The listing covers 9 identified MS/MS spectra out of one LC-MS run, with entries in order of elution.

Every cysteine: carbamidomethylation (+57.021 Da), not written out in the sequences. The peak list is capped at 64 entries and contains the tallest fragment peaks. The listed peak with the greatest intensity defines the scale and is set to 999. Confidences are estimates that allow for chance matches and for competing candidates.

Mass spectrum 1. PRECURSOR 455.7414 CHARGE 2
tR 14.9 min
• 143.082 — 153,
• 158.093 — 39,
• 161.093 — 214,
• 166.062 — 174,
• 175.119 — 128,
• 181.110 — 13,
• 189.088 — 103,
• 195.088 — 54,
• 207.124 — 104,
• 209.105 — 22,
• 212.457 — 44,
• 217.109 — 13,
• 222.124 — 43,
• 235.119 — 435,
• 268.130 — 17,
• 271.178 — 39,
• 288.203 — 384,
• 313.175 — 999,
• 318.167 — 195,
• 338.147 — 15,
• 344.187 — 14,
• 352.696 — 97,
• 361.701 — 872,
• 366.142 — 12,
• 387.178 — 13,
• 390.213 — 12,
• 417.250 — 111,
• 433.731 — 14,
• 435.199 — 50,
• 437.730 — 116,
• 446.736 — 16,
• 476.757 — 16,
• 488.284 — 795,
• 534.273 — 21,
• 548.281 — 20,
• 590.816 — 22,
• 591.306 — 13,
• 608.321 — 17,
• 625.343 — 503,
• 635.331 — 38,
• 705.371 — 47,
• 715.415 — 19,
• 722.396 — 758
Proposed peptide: STPHAELR - 99%
Modifications: none; Calculated monoisotopic mass: 909.4668 Da; Backbone bonds with an ion: 6 of 7; Source protein: Proline iminopeptidase (pip, Q57F44); Taxon: Brucella abortus
Assignments:
* 175.119 = y1+
* 288.203 = y2+
* 417.250 = y3+
* 488.284 = y4+
* 625.343 = y5+
* 313.175 = y5++
* 722.396 = y6+
* 361.701 = y6++
* 189.088 = b2+
* 158.093 = y1-NH3+
* 271.178 = y2-NH3+
* 608.321 = y5-NH3+
* 705.371 = y6-NH3+
* 352.696 = y6-H2O++
* 268.130 = b3-H2O+
* 161.093 = a2+
* 446.736 = parent-H2O++
* 181.110 = internal-HA-CO
* 207.124 = internal-PH-CO
* 209.105 = internal-HA
* 235.119 = internal-PH
* 338.147 = internal-HAE
* 435.199 = internal-PHAE
* 548.281 = internal-PHAEL

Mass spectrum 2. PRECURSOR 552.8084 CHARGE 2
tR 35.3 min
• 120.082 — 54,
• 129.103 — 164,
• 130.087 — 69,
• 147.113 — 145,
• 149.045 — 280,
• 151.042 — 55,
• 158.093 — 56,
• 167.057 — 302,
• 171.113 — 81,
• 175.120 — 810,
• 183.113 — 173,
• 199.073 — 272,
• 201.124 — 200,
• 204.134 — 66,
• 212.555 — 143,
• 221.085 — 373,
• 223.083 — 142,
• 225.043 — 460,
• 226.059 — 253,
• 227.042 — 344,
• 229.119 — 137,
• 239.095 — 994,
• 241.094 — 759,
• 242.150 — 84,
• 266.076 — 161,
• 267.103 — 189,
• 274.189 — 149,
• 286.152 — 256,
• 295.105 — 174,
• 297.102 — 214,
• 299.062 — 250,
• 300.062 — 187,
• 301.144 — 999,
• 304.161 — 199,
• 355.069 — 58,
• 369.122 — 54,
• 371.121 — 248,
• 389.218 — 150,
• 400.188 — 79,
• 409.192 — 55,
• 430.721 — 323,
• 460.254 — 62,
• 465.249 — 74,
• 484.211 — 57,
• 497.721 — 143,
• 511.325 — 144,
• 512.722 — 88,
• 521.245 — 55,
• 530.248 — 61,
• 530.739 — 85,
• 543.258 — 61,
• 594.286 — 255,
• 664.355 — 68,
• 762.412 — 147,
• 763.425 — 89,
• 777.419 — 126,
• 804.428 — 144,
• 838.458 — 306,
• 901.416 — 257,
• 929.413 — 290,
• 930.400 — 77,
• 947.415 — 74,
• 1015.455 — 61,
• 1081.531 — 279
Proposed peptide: DLVHEPLPGK - 90%
Modifications: none; Calculated monoisotopic mass: 1103.5975 Da; Backbone bonds with an ion: 7 of 9; Source protein: Phytoene synthase (BruAb1_0905, Q57DL4); Taxon: Brucella abortus
Assignments:
* 147.113 = y1+
* 204.134 = y2+
* 511.325 = y5+
* 777.419 = y7+
* 389.218 = y7++
* 229.119 = b2+
* 465.249 = b4+
* 594.286 = b5+
* 804.428 = b7+
* 129.103 = y1-H2O+
* 130.087 = y1-NH3+
* 201.124 = a2+

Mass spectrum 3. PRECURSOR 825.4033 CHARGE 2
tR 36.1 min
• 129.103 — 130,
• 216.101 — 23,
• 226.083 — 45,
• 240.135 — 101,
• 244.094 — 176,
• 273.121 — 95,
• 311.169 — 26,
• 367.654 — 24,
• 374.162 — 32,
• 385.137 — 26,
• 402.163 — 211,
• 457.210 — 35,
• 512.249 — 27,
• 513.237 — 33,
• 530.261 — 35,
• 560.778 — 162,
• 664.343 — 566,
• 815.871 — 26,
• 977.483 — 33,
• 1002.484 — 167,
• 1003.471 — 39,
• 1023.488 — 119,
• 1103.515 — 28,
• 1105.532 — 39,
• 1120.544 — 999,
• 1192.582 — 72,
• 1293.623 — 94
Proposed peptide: TGNEKPPFDPYASAR - 90%
Modifications: none; Calculated monoisotopic mass: 1648.7845 Da; Backbone bonds with an ion: 5 of 14; Source protein: Tim44-like domain-containing protein (BruAb1_2049, Q57AI4); Taxon: Brucella abortus
Assignments:
* 664.343 = y6+
* 1023.488 = y9+
* 512.249 = y9++
* 1120.544 = y10+
* 560.778 = y10++
* 273.121 = b3+
* 402.163 = b4+
* 530.261 = b5+
* 1103.515 = y10-NH3+
* 385.137 = b4-NH3+
* 513.237 = b5-NH3+
* 226.083 = internal-NE-H2O
* 244.094 = internal-NE
* 457.210 = internal-PPFD

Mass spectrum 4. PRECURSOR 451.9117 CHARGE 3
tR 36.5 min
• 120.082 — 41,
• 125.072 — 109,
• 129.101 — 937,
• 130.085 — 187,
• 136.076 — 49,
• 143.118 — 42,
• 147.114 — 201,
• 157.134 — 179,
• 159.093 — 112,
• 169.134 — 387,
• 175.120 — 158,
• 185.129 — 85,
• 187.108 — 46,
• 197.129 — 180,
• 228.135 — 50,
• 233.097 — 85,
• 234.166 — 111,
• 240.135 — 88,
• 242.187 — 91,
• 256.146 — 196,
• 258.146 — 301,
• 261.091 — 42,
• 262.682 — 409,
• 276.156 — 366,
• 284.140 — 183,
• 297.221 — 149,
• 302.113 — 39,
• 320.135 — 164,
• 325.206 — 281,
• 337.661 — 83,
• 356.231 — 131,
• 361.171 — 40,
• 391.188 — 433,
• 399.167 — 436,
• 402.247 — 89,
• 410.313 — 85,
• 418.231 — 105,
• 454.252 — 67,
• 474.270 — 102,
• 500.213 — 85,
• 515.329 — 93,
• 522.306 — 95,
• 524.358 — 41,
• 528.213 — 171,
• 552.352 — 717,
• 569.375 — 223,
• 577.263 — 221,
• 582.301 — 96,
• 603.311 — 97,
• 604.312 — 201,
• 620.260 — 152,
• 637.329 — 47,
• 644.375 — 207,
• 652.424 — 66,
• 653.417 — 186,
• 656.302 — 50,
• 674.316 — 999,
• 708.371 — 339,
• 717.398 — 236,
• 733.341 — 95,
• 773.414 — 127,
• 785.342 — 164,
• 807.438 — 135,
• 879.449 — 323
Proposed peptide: GGLKPVQPWDEK - 99%
Modifications: none; Calculated monoisotopic mass: 1352.7089 Da; Backbone bonds with an ion: 7 of 11; Source protein: enoyl-CoA hydratase (fadB, Q578S1); Taxon: Brucella abortus
Assignments:
* 147.114 = y1+
* 276.156 = y2+
* 577.263 = y4+
* 674.316 = y5+
* 337.661 = y5++
* 228.135 = b3+
* 356.231 = b4+
* 552.352 = b6+
* 604.312 = b11++
* 129.101 = y1-H2O+
* 130.085 = y1-NH3+
* 258.146 = y2-H2O+
* 656.302 = y5-H2O+
* 785.342 = y6-NH3+
* 524.358 = a6+
* 399.167 = internal-PWD
* 528.213 = internal-PWDE
* 159.093 = imm(W)

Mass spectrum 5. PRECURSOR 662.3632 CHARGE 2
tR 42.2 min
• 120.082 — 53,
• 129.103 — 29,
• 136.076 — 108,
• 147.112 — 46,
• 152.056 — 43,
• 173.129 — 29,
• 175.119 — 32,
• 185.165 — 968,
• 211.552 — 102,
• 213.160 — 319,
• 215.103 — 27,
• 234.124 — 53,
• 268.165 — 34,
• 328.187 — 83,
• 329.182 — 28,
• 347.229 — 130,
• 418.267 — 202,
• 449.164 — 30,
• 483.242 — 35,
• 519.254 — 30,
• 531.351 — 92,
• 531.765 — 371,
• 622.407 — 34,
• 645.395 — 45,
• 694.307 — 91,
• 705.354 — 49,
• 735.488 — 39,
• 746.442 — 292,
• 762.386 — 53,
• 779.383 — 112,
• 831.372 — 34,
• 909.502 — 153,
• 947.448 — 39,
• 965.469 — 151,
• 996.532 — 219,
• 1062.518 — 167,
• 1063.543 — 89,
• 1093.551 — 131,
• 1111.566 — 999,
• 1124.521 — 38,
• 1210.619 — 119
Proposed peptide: IVDSYTNIATVK - 99%
Modifications: none; Calculated monoisotopic mass: 1322.7082 Da; Backbone bonds with an ion: 9 of 11; Source protein: ABC transporter, ATP-binding protein (BruAb1_1534, F8WJR9); Taxon: Brucella abortus
Assignments:
* 147.112 = y1+
* 347.229 = y3+
* 418.267 = y4+
* 531.351 = y5+
* 645.395 = y6+
* 746.442 = y7+
* 909.502 = y8+
* 996.532 = y9+
* 1111.566 = y10+
* 213.160 = b2+
* 328.187 = b3+
* 129.103 = y1-H2O+
* 1093.551 = y10-H2O+
* 185.165 = a2+
* 215.103 = internal-VD
* 329.182 = internal-TNI
* 136.076 = imm(Y)

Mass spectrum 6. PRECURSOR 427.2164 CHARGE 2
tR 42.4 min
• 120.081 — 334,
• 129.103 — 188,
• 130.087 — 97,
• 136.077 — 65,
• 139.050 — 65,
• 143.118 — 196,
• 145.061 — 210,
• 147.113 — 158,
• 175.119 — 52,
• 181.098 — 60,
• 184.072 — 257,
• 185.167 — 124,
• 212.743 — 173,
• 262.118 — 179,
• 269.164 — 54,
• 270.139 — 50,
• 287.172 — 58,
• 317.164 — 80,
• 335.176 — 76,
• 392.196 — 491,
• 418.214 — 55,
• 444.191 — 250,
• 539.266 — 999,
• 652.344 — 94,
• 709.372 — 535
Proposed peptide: GSGLFGGMK - 99%
Modifications: none; Calculated monoisotopic mass: 852.4164 Da; Backbone bonds with an ion: 6 of 8; Source protein: PNPLA domain-containing protein (BruAb1_1082, Q57D59); Taxon: Brucella abortus
Assignments:
* 147.113 = y1+
* 335.176 = y3+
* 392.196 = y4+
* 539.266 = y5+
* 270.139 = y5++
* 652.344 = y6+
* 709.372 = y7+
* 145.061 = b2+
* 129.103 = y1-H2O+
* 130.087 = y1-NH3+
* 317.164 = y3-H2O+
* 184.072 = b3-H2O+
* 418.214 = parent-H2O++
* 262.118 = internal-FGG
* 120.081 = imm(F)

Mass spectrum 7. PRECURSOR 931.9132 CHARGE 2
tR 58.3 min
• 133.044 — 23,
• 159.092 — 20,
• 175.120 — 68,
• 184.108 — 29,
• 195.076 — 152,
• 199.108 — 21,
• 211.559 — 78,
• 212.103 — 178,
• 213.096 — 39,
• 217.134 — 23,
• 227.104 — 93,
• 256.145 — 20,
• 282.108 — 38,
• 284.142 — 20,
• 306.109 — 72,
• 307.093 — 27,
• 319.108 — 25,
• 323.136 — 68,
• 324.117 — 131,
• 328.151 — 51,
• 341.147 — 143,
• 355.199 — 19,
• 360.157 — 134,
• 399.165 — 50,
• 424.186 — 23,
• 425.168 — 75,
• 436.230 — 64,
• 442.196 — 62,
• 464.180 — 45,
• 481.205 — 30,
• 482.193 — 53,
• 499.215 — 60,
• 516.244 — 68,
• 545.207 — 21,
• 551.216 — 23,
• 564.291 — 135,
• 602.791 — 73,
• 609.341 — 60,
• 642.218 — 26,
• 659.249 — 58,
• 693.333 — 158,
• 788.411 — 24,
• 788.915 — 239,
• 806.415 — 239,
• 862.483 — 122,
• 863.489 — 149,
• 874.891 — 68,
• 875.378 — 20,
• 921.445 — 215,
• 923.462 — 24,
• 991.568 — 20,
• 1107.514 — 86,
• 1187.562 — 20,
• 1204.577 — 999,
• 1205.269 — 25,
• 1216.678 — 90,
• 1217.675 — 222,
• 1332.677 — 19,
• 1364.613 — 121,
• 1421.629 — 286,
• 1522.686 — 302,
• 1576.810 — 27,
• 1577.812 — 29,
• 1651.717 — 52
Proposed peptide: NPETGCPWDIEQNFR - 99%
Modifications: only the fixed ones; Calculated monoisotopic mass: 1861.8053 Da; Backbone bonds with an ion: 13 of 14; Source protein: Nucleoside triphosphate pyrophosphohydrolase (BruAb1_1072, Q57D69); Taxon: Brucella abortus
Assignments:
* 175.120 = y1+
* 436.230 = y3+
* 564.291 = y4+
* 693.333 = y5+
* 806.415 = y6+
* 921.445 = y7+
* 1107.514 = y8+
* 1204.577 = y9+
* 602.791 = y9++
* 1364.613 = y10+
* 1421.629 = y11+
* 1522.686 = y12+
* 1651.717 = y13+
* 874.891 = y14++
* 212.103 = b2+
* 341.147 = b3+
* 442.196 = b4+
* 499.215 = b5+
* 659.249 = b6+
* 788.411 = y6-H2O+
* 1187.562 = y9-NH3+
* 195.076 = b2-NH3+
* 323.136 = b3-H2O+
* 324.117 = b3-NH3+
* 424.186 = b4-H2O+
* 425.168 = b4-NH3+
* 481.205 = b5-H2O+
* 482.193 = b5-NH3+
* 642.218 = b6-NH3+
* 184.108 = a2+
* 199.108 = internal-PE-CO
* 227.104 = internal-PE
* 256.145 = internal-PW-CO
* 284.142 = internal-PW
* 319.108 = internal-TGC
* 328.151 = internal-PET
* 399.165 = internal-PWD
* 545.207 = internal-PETGC
* 133.044 = imm(C(cam))
* 159.092 = imm(W)

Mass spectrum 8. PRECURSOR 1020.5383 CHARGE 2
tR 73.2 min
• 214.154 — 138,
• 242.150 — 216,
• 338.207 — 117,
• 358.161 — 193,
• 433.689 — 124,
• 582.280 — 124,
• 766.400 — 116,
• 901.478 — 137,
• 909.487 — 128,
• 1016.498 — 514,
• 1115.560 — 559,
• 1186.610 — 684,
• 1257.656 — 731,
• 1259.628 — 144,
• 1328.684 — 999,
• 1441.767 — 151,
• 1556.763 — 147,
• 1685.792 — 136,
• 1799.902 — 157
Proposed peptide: QILEDIAAAVDEQGIEAVR - 99%
Modifications: none; Calculated monoisotopic mass: 2039.0535 Da; Backbone bonds with an ion: 8 of 18; Source protein: Phenylalanine--tRNA ligase alpha subunit (pheS, Q57AE0); Taxon: Brucella abortus
Assignments:
* 901.478 = y8+
* 1016.498 = y9+
* 1115.560 = y10+
* 1186.610 = y11+
* 1257.656 = y12+
* 1328.684 = y13+
* 1441.767 = y14+
* 242.150 = b2+
* 338.207 = b3-NH3+
* 582.280 = b5-NH3+
* 766.400 = b7-NH3+
* 214.154 = a2+
* 358.161 = internal-LED

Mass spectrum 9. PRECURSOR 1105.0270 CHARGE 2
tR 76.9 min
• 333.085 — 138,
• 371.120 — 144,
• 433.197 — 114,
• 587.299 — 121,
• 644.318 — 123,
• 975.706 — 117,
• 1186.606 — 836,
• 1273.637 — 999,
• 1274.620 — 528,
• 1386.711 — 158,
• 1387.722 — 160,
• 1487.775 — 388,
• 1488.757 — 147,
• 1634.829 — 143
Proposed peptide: DGCEIFTLSPANIFGPPSMR - 90%
Modifications: only the fixed ones; Calculated monoisotopic mass: 2208.0344 Da; Backbone bonds with an ion: 8 of 19; Source protein: Methionine aminopeptidase (map, Q57CL4); Taxon: Brucella abortus
Assignments:
* 587.299 = y5+
* 644.318 = y6+
* 1186.606 = y11+
* 1273.637 = y12+
* 1386.711 = y13+
* 1487.775 = y14+
* 1634.829 = y15+
* 333.085 = b3+
* 1387.722 = y13+ M+1

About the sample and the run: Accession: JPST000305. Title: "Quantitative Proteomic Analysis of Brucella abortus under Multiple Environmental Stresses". The sample derives from Brucella abortus. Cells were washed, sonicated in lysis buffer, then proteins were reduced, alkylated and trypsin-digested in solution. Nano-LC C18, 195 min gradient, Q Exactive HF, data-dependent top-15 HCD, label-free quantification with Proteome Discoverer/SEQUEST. Digest: trypsin.